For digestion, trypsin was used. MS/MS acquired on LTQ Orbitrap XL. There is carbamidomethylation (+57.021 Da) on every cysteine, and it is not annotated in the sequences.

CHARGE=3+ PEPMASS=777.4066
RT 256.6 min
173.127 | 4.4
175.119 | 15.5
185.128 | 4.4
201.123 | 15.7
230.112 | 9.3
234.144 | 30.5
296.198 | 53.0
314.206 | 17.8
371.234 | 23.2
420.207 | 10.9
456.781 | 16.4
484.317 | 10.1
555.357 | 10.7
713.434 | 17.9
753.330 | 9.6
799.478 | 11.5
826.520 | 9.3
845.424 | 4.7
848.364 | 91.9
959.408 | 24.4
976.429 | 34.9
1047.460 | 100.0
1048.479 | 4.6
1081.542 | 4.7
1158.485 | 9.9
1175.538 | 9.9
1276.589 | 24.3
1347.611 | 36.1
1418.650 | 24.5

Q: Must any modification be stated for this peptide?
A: No.

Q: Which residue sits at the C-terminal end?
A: K, that is, lysine.

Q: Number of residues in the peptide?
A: It has 23 residues.

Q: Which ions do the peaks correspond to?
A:
ion	m/z
y2 +SK	234.14
y4 +AD	420.21
y8	848.36
y9 +Q	976.43
y10 +A	1047.46
y11 +Q	1175.54
y12 +T	1276.59
y13 +A	1347.61
y14 +A	1418.65
b2 +IS	201.12
b3 +L	314.21
b5 +VA	484.32
b8 +LAM	799.48
y9-17	959.41
y11-17	1158.49
b3-18	296.20
a2	173.13
AL internal	185.13
TQ internal	230.11

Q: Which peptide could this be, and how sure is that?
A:
* ISLVALAMIAATQAQANDQADSK (99%)

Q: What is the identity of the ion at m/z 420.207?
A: The peak at m/z 420.207 is y4: the last 4 residues (ADSK), charge 1+.

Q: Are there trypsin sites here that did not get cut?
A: The peptide contains none.

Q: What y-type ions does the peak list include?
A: y2, y4, y8, y9, y10, y11, y12, y13 and y14.